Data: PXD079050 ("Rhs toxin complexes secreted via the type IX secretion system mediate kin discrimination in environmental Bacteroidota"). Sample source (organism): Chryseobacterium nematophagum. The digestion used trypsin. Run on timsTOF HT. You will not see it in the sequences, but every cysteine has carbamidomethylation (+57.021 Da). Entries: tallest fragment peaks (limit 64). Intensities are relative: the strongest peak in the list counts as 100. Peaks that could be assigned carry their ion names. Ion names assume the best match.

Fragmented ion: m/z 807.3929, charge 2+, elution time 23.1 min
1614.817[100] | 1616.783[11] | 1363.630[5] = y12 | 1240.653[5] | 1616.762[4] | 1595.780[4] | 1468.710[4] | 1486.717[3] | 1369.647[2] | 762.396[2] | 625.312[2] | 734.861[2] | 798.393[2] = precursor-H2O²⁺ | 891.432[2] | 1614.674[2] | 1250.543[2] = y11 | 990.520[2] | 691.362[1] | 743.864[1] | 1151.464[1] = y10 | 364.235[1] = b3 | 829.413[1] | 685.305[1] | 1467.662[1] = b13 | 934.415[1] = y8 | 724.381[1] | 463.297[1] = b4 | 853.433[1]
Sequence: HIIVCGHYNCGGVK
Posterior probability: 0.90
Chemical formula: C69H108N22O19S2; Error: +6.8 ppm; Explained intensity: 9%; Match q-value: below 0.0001; Source protein: Carbonic anhydrase (D1631_01990, A0A3M7LFR2); Protein's organism: Chryseobacterium nematophagum